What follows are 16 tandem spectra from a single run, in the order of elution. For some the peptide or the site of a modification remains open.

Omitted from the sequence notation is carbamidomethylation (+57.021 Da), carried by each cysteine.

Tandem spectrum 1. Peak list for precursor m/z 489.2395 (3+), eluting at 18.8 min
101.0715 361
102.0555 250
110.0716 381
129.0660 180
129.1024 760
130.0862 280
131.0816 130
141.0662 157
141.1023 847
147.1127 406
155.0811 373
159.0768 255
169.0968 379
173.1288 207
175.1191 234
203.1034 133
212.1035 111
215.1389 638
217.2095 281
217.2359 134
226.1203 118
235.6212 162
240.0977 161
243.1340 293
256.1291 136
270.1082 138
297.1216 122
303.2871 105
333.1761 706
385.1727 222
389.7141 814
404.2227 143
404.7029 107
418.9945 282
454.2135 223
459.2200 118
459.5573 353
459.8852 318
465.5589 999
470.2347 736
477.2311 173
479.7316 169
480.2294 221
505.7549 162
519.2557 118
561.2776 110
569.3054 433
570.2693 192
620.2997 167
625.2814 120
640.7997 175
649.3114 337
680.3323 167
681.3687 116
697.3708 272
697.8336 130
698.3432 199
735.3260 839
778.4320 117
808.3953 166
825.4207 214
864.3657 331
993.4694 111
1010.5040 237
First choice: APGTEGQQQVHGEK
Match confidence: 0.99
Modified residues: none; Formula: C60H96N20O23; Theoretical neutral mass: 1464.6957 Da
Identified fragments: 147.11 -> y(1); 333.18 -> y(3); 470.23 -> y(4); 235.62 -> y(4)²⁺; 569.31 -> y(5); 697.37 -> y(6); 825.42 -> y(7); 1010.50 -> y(9); 505.75 -> y(9)²⁺; 570.27 -> y(10)²⁺; 649.31 -> y(12)²⁺; 697.83 -> y(13)²⁺; 465.56 -> y(13)³⁺; 169.10 -> b(2); 226.12 -> b(3); 129.10 -> y(1)-H2O; 130.09 -> y(1)-NH3; 680.33 -> y(6)-NH3; 808.40 -> y(7)-NH3; 404.70 -> y(7)-NH3²⁺; 993.47 -> y(9)-NH3; 561.28 -> y(10)-H2O²⁺; 640.80 -> y(12)-NH3²⁺; 141.10 -> a(2); 256.13 -> int PGT; 385.17 -> int PGTE; 101.07 -> immonium Q; 102.06 -> immonium E; 110.07 -> immonium H

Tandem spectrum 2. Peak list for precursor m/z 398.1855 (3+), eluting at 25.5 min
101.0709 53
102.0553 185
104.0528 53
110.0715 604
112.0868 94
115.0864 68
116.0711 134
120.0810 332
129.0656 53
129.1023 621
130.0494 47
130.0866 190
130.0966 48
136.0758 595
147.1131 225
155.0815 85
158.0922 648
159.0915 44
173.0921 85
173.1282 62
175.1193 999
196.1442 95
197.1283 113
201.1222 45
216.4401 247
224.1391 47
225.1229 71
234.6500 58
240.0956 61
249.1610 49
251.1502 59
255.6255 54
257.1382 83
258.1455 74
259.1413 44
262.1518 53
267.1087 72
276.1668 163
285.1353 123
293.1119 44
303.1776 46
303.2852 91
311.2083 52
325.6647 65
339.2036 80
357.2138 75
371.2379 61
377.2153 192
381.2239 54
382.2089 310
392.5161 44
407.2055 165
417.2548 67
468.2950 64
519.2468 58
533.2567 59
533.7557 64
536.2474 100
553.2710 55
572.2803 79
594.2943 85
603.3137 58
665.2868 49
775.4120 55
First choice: HFKDEEMTR
Match confidence: 0.99
Modified residues: none; Formula: C50H77N15O17S; Theoretical neutral mass: 1191.5343 Da
Identified fragments: 175.12 -> y(1); 276.17 -> y(2); 407.21 -> y(3); 536.25 -> y(4); 665.29 -> y(5); 285.14 -> b(2); 158.09 -> y(1)-NH3; 259.14 -> y(2)-NH3; 519.25 -> y(8)-H2O²⁺; 255.63 -> b(4)-H2O²⁺; 257.14 -> a(2); 392.52 -> p-NH3³⁺; 102.06 -> immonium E; 104.05 -> immonium M; 110.07 -> immonium H; 112.09 -> immonium R-NH3; 120.08 -> immonium F

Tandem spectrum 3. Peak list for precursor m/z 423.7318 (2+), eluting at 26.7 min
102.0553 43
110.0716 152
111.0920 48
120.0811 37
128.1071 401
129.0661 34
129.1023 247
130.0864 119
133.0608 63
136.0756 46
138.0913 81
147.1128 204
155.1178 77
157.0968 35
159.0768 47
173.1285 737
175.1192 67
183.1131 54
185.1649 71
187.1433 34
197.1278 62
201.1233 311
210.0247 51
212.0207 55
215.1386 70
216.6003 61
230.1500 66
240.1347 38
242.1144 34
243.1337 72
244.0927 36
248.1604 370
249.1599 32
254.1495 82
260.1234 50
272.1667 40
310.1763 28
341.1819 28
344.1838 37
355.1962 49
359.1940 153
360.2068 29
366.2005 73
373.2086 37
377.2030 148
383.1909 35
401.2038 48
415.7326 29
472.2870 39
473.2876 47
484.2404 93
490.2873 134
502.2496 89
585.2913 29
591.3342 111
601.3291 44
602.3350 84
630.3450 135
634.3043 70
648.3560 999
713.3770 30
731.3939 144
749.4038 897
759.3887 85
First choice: VLDTAAEK
Match confidence: 0.90
Modified residues: none; Formula: C36H63N9O14; Theoretical neutral mass: 845.4494 Da
Identified fragments: 147.11 -> y(1); 634.30 -> y(6); 129.10 -> y(1)-H2O; 130.09 -> y(1)-NH3; 401.20 -> y(4)-NH3; 502.25 -> y(5)-NH3; 310.18 -> b(3)-H2O; 185.16 -> a(2); 102.06 -> immonium E

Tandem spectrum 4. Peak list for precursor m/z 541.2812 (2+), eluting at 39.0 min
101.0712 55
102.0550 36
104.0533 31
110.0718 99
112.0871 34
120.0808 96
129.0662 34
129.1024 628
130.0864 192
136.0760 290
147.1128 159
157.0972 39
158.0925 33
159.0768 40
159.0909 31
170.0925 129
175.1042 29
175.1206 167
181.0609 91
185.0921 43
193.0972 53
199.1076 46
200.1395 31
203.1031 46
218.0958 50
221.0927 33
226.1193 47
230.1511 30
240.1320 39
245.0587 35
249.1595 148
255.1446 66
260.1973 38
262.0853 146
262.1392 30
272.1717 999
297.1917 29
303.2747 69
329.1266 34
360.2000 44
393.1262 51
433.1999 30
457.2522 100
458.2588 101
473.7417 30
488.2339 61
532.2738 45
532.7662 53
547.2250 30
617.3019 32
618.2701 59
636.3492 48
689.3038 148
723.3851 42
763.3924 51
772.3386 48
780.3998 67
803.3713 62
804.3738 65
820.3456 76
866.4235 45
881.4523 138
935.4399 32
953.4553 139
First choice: KSDAEQYLK
Match confidence: 0.99
Modified residues: none; Formula: C47H76N12O17; Theoretical neutral mass: 1080.5451 Da
Identified fragments: 147.11 -> y(1); 260.20 -> y(2); 866.42 -> y(7); 953.46 -> y(8); 935.44 -> b(8); 129.10 -> y(1)-H2O; 130.09 -> y(1)-NH3; 199.11 -> b(2)-NH3; 532.27 -> p-H2O²⁺; 532.77 -> p-NH3²⁺; 101.07 -> immonium Q; 102.06 -> immonium E; 136.08 -> immonium Y
Probable second peptide in the scan: NM[Oxidation]MAACDPR, 2+, precursor 541.22. Ions: 175.12 -> y(1); 262.09 -> b(2); 272.17 -> y(2); 393.13 -> b(3); 547.23 -> y(4); 689.30 -> y(6); 820.35 -> y(7)

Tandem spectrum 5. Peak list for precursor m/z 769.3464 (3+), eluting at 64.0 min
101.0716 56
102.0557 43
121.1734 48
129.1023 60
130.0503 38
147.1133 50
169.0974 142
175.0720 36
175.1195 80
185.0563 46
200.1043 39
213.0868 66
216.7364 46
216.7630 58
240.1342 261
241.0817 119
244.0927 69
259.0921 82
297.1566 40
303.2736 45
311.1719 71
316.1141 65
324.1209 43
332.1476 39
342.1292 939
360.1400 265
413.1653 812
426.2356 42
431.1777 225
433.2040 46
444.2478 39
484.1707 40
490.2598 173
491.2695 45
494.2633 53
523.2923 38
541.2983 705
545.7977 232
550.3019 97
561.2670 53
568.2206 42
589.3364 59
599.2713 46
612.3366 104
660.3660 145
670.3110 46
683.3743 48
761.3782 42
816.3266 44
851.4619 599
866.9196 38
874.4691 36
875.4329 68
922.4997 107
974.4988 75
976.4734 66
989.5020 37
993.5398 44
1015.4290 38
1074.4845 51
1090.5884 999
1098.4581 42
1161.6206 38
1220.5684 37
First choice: EPAQCTEQATVDTNSLQNGDK
Match confidence: 0.90
Modified residues: only the fixed ones; Formula: C91H148N28O40S; Theoretical neutral mass: 2305.0128 Da
Identified fragments: 147.11 -> y(1); 433.20 -> y(4); 561.27 -> y(5); 761.38 -> y(7); 875.43 -> y(8); 976.47 -> y(9); 816.33 -> b(7); 1015.43 -> b(9); 129.10 -> y(1)-H2O; 1074.48 -> y(10)-NH3; 568.22 -> b(5)-H2O; 1098.46 -> b(10)-H2O; 102.06 -> a(1); 101.07 -> immonium Q

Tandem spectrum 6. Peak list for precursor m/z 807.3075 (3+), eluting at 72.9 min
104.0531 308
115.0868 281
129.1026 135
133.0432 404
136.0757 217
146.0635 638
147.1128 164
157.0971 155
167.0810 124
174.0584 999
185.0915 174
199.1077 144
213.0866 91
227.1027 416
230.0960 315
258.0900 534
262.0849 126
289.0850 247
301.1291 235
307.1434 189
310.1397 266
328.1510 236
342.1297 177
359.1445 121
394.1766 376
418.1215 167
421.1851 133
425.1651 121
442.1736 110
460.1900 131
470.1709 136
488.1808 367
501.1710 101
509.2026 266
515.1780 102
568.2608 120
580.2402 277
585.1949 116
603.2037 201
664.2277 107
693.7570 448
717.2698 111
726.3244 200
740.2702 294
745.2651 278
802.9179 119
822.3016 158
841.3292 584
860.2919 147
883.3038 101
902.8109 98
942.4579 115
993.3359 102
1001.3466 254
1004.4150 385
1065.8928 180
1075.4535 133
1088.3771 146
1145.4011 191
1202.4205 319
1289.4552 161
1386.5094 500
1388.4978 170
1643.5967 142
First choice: YHGYSCDCSNTAYDGTFCNK
Match confidence: 0.90
Modified residues: only the fixed ones; Formula: C100H138N28O37S3; Theoretical neutral mass: 2418.8940 Da
Identified fragments: 147.11 -> y(1); 421.19 -> y(3); 568.26 -> y(4); 726.32 -> y(6); 1004.42 -> y(8); 1075.45 -> y(9); 301.13 -> b(2); 883.30 -> b(7); 129.10 -> y(1)-H2O; 580.24 -> y(10)-NH3²⁺; 664.23 -> b(11)-H2O²⁺; 133.04 -> immonium C(cam); 136.08 -> immonium Y

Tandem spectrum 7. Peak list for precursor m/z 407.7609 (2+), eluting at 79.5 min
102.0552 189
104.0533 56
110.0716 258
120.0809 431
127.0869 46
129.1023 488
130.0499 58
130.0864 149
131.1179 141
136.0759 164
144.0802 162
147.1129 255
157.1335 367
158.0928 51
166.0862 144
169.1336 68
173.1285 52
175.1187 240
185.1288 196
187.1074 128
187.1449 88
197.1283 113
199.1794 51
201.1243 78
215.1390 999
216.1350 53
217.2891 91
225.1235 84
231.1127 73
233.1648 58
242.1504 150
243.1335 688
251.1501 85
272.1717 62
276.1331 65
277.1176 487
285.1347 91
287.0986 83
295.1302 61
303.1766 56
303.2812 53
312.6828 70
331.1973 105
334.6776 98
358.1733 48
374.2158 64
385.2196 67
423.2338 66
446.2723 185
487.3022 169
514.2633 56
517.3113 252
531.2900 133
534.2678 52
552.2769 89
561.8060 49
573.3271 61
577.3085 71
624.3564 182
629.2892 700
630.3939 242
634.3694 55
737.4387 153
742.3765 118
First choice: ALLAAVTR
Match confidence: 0.60
Not ruled out: IALALASR (prob. 0.30)
Another sequence also explains some of the peaks.
Identified fragments for the first candidate: 175.12 -> y(1); 446.27 -> y(4); 517.31 -> y(5); 630.39 -> y(6); 185.13 -> b(2); 158.09 -> y(1)-NH3; 157.13 -> a(2)
Probable second peptide in the scan: VGDNVLHLAQR, 3+, precursor 407.89. Ions: 303.18 -> y(2); 374.22 -> y(3); 487.30 -> y(4); 624.36 -> y(5); 737.44 -> y(6)

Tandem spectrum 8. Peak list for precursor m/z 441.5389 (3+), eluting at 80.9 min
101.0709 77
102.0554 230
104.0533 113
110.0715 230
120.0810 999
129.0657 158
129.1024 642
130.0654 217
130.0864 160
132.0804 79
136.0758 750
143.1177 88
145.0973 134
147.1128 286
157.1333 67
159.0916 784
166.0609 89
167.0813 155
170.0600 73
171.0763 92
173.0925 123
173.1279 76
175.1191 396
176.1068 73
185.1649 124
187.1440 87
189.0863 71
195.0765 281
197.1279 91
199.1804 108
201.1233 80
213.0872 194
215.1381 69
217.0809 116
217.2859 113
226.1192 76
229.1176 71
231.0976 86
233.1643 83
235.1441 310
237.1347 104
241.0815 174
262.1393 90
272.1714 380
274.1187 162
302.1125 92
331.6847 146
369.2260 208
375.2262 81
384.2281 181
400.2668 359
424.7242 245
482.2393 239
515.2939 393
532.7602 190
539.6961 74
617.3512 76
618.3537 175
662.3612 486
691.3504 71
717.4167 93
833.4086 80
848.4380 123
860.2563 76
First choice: EETDWFDKPR
Match confidence: 0.99
Modified residues: none; Formula: C59H83N15O20; Theoretical neutral mass: 1321.5939 Da
Identified fragments: 175.12 -> y(1); 272.17 -> y(2); 400.27 -> y(3); 515.29 -> y(4); 662.36 -> y(5); 331.68 -> y(5)²⁺; 848.44 -> y(6); 424.72 -> y(6)²⁺; 482.24 -> y(7)²⁺; 532.76 -> y(8)²⁺; 241.08 -> b(2)-H2O; 102.06 -> a(1); 231.10 -> a(2); 189.09 -> int TD-CO; 217.08 -> int TD; 274.12 -> int DW-CO; 302.11 -> int DW; 120.08 -> immonium F; 159.09 -> immonium W

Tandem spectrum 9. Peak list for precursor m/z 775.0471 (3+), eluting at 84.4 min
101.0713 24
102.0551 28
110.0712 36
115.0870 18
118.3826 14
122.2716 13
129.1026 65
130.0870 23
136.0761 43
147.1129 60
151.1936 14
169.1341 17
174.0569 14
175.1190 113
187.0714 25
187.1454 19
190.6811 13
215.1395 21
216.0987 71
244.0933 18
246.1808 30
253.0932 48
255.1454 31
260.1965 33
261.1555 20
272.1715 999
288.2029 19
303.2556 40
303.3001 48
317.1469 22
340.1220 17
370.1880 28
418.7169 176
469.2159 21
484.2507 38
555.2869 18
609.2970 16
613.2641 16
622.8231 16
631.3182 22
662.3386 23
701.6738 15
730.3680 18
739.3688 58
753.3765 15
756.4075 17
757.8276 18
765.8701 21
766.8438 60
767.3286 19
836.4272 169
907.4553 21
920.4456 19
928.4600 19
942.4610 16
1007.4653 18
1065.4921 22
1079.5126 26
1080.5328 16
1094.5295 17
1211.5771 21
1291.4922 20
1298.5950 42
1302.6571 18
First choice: SQTPLSTAAASSQDAAPPSAPPDR
Match confidence: 0.80
Not ruled out: SQTPLSTAAASSQDAAPPSAPDPR (prob. 0.10)
These differ by one swap of neighbours.
Identified fragments for the first candidate: 175.12 -> y(1); 484.25 -> y(4); 555.29 -> y(5); 739.37 -> y(7); 370.19 -> y(7)²⁺; 836.43 -> y(8); 418.72 -> y(8)²⁺; 907.46 -> y(9); 216.10 -> b(2); 317.15 -> b(3); 928.46 -> b(10); 101.07 -> immonium Q

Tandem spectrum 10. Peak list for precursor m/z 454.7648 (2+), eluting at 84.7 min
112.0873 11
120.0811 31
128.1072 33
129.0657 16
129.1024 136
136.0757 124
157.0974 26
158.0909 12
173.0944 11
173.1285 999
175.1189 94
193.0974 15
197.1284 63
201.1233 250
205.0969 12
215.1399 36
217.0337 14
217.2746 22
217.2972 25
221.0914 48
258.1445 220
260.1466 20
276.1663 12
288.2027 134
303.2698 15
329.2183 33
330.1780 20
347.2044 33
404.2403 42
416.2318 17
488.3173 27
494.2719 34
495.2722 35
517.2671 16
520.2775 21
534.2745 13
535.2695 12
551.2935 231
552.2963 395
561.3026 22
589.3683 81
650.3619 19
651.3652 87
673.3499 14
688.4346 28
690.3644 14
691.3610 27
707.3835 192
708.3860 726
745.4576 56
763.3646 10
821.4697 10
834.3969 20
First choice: YGVTTIVR
Match confidence: 0.45
Not ruled out: YGVTTLVR (prob. 0.45)
The I/L forms fit the peaks equally well.
Identified fragments for the first candidate: 175.12 -> y(1); 488.32 -> y(4); 589.37 -> y(5); 688.43 -> y(6); 745.46 -> y(7); 221.09 -> b(2); 158.09 -> y(1)-NH3; 193.10 -> a(2); 112.09 -> immonium R-NH3; 136.08 -> immonium Y
Probable second peptide in the scan: SLGVGFATR, 2+, precursor 454.25. Ions: 201.12 -> b(2); 258.14 -> b(3); 276.17 -> y(2); 347.20 -> y(3); 494.27 -> y(4); 551.29 -> y(5); 561.30 -> b(6); 650.36 -> y(6); 707.38 -> y(7)

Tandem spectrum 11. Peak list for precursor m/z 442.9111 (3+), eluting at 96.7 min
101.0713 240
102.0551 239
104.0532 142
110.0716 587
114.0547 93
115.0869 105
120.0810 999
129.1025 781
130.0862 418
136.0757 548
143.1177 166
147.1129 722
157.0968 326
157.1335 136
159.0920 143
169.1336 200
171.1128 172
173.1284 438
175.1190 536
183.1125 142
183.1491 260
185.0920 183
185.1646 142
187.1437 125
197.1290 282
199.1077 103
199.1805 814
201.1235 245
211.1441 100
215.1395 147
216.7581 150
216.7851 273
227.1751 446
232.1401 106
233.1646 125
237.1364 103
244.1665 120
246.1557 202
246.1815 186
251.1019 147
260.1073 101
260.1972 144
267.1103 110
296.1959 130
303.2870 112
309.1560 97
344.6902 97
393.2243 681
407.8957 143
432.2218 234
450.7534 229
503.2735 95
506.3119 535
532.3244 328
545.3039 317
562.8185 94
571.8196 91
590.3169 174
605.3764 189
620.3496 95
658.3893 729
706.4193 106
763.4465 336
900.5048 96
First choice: SPLEHGTVLFAR
Match confidence: 0.99
Modified residues: none; Formula: C60H95N17O17; Theoretical neutral mass: 1325.7092 Da
Identified fragments: 175.12 -> y(1); 246.16 -> y(2); 393.22 -> y(3); 506.31 -> y(4); 605.38 -> y(5); 706.42 -> y(6); 763.45 -> y(7); 900.50 -> y(8); 450.75 -> y(8)²⁺; 571.82 -> y(10)²⁺; 620.35 -> y(11)²⁺; 185.09 -> b(2); 562.82 -> y(10)-H2O²⁺; 157.10 -> a(2); 102.06 -> immonium E; 110.07 -> immonium H; 120.08 -> immonium F

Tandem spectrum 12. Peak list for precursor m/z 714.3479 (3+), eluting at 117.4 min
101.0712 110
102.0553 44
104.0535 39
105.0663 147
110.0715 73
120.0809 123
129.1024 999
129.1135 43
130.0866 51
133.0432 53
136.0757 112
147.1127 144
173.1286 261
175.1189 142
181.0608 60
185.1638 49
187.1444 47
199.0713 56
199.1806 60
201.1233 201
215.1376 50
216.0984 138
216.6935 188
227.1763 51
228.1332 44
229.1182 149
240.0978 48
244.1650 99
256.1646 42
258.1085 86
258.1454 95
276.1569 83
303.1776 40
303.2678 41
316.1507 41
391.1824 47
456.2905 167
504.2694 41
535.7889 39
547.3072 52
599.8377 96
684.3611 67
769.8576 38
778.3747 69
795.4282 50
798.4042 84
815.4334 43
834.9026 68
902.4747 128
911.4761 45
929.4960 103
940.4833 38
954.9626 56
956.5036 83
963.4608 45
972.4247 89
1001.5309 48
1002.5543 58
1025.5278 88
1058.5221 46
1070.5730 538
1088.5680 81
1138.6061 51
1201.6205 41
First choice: SQQEICEQLNINHMIQR
Match confidence: 0.99
Modified residues: only the fixed ones; Formula: C87H145N29O30S2; Theoretical neutral mass: 2140.0154 Da
Identified fragments: 175.12 -> y(1); 303.18 -> y(2); 547.31 -> y(4); 684.36 -> y(5); 798.40 -> y(6); 911.48 -> y(7); 1025.53 -> y(8); 1138.61 -> y(9); 778.37 -> y(12)²⁺; 834.90 -> y(13)²⁺; 963.46 -> y(15)²⁺; 216.10 -> b(2); 769.86 -> y(12)-NH3²⁺; 954.96 -> y(15)-NH3²⁺; 199.07 -> b(2)-NH3; 101.07 -> immonium Q; 102.06 -> immonium E; 104.05 -> immonium M; 110.07 -> immonium H; 129.11 -> immonium R; 133.04 -> immonium C(cam)

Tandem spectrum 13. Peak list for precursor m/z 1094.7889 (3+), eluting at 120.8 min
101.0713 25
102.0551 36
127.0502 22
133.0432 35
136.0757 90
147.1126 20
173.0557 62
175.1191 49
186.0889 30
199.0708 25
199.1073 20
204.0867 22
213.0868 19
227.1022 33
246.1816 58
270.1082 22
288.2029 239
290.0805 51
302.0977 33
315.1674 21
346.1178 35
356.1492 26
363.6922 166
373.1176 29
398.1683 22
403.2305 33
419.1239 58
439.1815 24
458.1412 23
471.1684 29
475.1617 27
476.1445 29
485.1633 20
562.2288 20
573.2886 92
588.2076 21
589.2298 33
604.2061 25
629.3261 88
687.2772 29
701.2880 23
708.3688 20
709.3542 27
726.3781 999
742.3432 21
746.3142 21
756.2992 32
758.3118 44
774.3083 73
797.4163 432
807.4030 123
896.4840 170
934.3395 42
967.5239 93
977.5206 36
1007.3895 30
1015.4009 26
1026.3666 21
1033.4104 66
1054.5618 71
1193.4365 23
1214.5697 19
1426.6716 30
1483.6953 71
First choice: GQCEEGLCVCEEGYQGPDCSAVAPPEDLR
Match confidence: 0.99
Modified residues: only the fixed ones; Formula: C132H204N38O52S4; Theoretical neutral mass: 3281.3370 Da
Identified fragments: 175.12 -> y(1); 288.20 -> y(2); 403.23 -> y(3); 629.33 -> y(5); 315.17 -> y(5)²⁺; 726.38 -> y(6); 363.69 -> y(6)²⁺; 797.42 -> y(7); 896.48 -> y(8); 967.52 -> y(9); 1054.56 -> y(10); 1426.67 -> y(13); 1483.70 -> y(14); 742.34 -> y(14)²⁺; 186.09 -> b(2); 346.12 -> b(3); 475.16 -> b(4); 604.21 -> b(5); 774.31 -> b(7); 934.34 -> b(8); 1033.41 -> b(9); 1193.44 -> b(10); 708.37 -> y(6)-H2O; 709.35 -> y(6)-NH3; 756.30 -> b(7)-H2O; 1015.40 -> b(9)-H2O; 746.31 -> a(7); 199.11 -> int PE-CO; 213.09 -> int PD; 227.10 -> int PE; 270.11 -> int GPD; 290.08 -> int CE; 373.12 -> int PDC; 398.17 -> int QGPD; 419.12 -> int CEE; 439.18 -> int PPED; 476.14 -> int CEEG; 101.07 -> immonium Q; 102.06 -> immonium E; 133.04 -> immonium C(cam); 136.08 -> immonium Y

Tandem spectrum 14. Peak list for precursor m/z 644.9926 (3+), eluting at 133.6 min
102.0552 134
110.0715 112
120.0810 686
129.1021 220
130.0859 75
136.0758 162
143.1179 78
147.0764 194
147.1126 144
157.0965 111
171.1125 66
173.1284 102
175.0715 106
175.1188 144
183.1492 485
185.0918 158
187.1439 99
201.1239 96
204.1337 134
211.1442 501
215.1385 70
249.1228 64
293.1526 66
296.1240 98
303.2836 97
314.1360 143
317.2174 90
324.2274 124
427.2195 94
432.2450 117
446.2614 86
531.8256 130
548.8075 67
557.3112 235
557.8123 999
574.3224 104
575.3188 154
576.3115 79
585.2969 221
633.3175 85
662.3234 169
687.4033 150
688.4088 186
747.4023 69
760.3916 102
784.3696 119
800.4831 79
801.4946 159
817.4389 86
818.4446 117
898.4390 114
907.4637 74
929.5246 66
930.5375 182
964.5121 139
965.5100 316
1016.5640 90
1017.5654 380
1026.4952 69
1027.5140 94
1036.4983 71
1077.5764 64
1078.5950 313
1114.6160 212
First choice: IQHGSGFGIEFNATDALR
Match confidence: 0.90
Modified residues: none; Formula: C85H129N25O27; Theoretical neutral mass: 1931.9490 Da
Identified fragments: 175.12 -> y(1); 575.32 -> y(5); 760.39 -> y(7); 907.46 -> y(8); 1036.50 -> y(9); 784.37 -> b(8); 1026.50 -> b(10); 557.31 -> y(5)-H2O; 102.06 -> immonium E; 110.07 -> immonium H; 120.08 -> immonium F

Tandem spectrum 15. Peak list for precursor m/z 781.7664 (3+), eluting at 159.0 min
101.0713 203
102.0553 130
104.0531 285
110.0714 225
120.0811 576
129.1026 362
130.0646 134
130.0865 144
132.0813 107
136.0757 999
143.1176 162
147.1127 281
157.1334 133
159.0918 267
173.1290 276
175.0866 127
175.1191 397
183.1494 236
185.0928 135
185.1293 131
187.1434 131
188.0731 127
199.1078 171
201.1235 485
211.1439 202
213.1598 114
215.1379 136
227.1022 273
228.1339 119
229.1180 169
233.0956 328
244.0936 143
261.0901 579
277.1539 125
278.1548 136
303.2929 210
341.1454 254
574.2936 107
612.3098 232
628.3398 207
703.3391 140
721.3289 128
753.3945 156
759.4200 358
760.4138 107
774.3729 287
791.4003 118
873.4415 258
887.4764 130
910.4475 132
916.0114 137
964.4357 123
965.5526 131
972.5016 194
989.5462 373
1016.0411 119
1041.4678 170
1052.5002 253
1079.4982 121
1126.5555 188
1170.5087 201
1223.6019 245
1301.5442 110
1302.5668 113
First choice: IAQEATVLKDELTASLEEVRK
Match confidence: 0.90
Modified residues: none; Formula: C101H175N27O36; Theoretical neutral mass: 2342.2693 Da
Identified fragments: 147.11 -> y(1); 759.42 -> y(13)²⁺; 916.01 -> y(16)²⁺; 1016.04 -> y(18)²⁺; 185.13 -> b(2); 129.10 -> y(1)-H2O; 130.09 -> y(1)-NH3; 157.13 -> a(2); 101.07 -> immonium Q; 102.06 -> immonium E

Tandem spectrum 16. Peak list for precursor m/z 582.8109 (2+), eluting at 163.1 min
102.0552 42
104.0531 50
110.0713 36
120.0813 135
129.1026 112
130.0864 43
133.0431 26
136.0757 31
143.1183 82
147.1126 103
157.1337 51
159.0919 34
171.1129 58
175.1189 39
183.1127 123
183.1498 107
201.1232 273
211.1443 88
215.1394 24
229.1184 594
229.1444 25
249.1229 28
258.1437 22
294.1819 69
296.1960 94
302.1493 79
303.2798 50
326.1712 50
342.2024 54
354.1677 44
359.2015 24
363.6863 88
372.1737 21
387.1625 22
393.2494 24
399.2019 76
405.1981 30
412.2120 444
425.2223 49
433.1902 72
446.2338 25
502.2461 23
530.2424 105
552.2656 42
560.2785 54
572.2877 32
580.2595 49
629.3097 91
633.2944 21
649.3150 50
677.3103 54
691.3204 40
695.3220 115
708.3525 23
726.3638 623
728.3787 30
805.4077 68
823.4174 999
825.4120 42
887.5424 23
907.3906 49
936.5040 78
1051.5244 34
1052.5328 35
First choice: LDLPPGFMFK
Match confidence: 0.99
Modified residues: none; Formula: C57H85N11O13S; Theoretical neutral mass: 1163.6049 Da
Identified fragments: 147.11 -> y(1); 294.18 -> y(2); 425.22 -> y(3); 572.29 -> y(4); 629.31 -> y(5); 726.36 -> y(6); 363.69 -> y(6)²⁺; 823.42 -> y(7); 412.21 -> y(7)²⁺; 936.50 -> y(8); 1051.52 -> y(9); 229.12 -> b(2); 342.20 -> b(3); 129.10 -> y(1)-H2O; 130.09 -> y(1)-NH3; 201.12 -> a(2); 183.15 -> int LP-CO; 211.14 -> int LP; 302.15 -> int PGF; 326.17 -> int DLP; 399.20 -> int PPGF; 433.19 -> int PGFM; 530.24 -> int PPGFM; 580.26 -> int PGFMF; 677.31 -> int PPGFMF; 104.05 -> immonium M; 120.08 -> immonium F; 1052.53 -> y(9) isotope

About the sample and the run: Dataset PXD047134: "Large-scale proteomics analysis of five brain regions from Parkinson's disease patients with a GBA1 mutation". Biological source: Homo sapiens. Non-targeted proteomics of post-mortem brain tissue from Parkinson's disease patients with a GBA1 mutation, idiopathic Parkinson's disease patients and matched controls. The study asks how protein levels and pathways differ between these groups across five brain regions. Experimental condition: material: brain tissue; clinical group: control. The digest was prepared with trypsin. Acquired on Q Exactive HF with HCD.